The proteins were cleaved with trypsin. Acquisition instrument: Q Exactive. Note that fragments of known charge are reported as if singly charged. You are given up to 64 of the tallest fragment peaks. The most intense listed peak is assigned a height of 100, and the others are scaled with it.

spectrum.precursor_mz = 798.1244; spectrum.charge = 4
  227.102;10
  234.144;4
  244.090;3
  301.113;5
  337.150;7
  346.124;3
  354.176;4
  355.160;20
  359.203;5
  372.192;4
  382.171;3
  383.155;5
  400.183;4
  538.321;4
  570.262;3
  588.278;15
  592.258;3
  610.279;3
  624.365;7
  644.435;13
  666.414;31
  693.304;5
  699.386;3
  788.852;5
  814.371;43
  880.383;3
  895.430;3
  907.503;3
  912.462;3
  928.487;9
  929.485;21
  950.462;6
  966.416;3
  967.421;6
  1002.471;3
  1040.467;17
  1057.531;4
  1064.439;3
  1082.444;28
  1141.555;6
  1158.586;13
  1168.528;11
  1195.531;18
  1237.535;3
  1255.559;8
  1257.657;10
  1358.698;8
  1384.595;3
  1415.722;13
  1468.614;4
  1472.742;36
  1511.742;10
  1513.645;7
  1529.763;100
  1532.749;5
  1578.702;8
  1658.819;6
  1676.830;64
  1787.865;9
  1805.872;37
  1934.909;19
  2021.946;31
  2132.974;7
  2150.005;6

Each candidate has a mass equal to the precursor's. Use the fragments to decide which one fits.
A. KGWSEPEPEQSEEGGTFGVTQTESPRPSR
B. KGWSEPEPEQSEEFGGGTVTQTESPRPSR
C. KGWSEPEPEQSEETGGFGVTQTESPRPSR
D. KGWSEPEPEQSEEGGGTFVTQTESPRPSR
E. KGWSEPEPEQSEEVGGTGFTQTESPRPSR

The answer is KGWSEPEPEQSEEFGGGTVTQTESPRPSR, option B.

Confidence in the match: almost certain, 99%
Marked peaks: 227.102 (internal-EP); 337.150 (internal-PEQ-H2O); 346.124 (internal-SEE); 355.160 (internal-PEQ); 359.203 (y3); 570.262 (b5-H2O); 588.278 (b5); 699.386 (y6); 814.371 (b7); 912.462 (y8-NH3); 929.485 (y8); 1002.471 (y19-H2O^2+); 1040.467 (b9); 1057.531 (y9); 1141.555 (y10-NH3); 1158.586 (y10); 1168.528 (b10); 1237.535 (b11-H2O); 1255.559 (b11); 1257.657 (y11); 1358.698 (y12); 1384.595 (b12); 1415.722 (y13); 1472.742 (y14); 1511.742 (y15-H2O); 1513.645 (b13); 1529.763 (y15); 1658.819 (y16-H2O); 1676.830 (y16); 1787.865 (y17-H2O); 1805.872 (y17); 1934.909 (y18); 2021.946 (y19); 2150.005 (y20)